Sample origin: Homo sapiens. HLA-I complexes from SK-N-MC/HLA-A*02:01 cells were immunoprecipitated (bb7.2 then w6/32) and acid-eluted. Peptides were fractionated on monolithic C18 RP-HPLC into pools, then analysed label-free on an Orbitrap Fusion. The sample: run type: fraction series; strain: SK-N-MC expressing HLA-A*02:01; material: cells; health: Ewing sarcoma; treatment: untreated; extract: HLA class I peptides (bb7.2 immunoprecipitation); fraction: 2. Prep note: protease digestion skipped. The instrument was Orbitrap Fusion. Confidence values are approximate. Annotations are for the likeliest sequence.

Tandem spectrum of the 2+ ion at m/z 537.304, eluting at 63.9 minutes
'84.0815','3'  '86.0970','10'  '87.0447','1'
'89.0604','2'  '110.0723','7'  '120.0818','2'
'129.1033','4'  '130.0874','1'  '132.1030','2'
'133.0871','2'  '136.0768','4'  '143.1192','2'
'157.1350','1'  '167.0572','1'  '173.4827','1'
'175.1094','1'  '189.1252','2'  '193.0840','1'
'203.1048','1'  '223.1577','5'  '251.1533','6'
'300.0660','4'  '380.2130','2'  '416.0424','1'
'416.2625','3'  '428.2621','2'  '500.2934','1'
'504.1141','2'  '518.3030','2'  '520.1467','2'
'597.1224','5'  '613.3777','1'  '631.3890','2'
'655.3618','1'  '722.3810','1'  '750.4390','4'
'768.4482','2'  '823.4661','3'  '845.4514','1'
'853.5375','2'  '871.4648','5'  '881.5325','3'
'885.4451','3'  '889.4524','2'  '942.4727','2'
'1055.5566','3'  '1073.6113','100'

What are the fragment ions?
mz,ion
193.0840,y2
823.4661,y7
251.1533,b2
655.3618,b5
768.4482,b6
881.5325,b7
380.2130,b3-H2O
750.4390,b6-H2O
223.1577,a2
853.5375,a7
1073.6113,p
518.3030,internal-LFEK
84.0815,immonium K-NH3
86.0970,immonium L/I
110.0723,immonium H
120.0818,immonium F

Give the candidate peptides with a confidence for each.
HLFEKLISS
Est. probability: 0.99

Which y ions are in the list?
y2 and y7.

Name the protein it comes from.
Fanconi anemia group C protein (FANCC, Q00597), residues 256 to 264.